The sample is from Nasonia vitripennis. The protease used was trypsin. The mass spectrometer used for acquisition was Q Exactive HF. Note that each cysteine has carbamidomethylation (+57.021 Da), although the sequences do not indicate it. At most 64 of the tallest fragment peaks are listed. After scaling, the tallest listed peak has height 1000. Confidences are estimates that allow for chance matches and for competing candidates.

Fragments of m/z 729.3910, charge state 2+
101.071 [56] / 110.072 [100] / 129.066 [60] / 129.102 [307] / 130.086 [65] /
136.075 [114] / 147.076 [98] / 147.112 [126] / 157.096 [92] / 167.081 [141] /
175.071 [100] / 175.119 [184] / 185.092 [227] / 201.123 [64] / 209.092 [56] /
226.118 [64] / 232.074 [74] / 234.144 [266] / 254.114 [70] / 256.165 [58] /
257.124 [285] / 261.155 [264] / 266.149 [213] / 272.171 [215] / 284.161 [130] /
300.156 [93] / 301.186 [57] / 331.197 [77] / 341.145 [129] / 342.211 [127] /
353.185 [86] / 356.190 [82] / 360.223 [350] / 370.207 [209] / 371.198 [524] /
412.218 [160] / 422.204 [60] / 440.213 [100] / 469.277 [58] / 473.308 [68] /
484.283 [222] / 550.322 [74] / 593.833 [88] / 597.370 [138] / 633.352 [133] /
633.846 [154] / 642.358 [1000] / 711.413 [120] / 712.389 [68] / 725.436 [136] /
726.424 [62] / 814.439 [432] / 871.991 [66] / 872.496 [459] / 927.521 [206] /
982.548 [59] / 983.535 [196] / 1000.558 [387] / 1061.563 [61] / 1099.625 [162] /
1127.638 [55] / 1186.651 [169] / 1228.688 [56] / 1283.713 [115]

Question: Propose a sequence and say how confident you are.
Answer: SSPSVQFQLLHSK (prob. 0.99)

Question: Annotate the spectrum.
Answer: y1 at 147.112; y2 at 234.144; y3 at 371.198; y4 at 484.283; y5 at 597.370; y6 at 725.436; y7 at 872.496; y8 at 1000.558; y9 at 1099.625; y9++ at 550.322; y10 at 1186.651; y10++ at 593.833; y11 at 1283.713; y11++ at 642.358; b2 at 175.071; y1-H2O at 129.102; y1-NH3 at 130.086; y8-H2O at 982.548; y8-NH3 at 983.535; y11-H2O++ at 633.352; y11-NH3++ at 633.846; b3-H2O at 254.114; b4-H2O at 341.145; b5-H2O at 440.213; a2 at 147.076; SP-CO internal at 157.096; SP-H2O internal at 167.081; SP internal at 185.092; PSV-H2O internal at 266.149; PSV internal at 284.161; PSVQ internal at 412.218; Q immonium at 101.071; H immonium at 110.072
Likely interfering peptide: ACTSILPANASNIK (2+), giving b2 at 232.074; y8 at 814.439; y9 at 927.521; y11 at 1127.638; y12 at 1228.688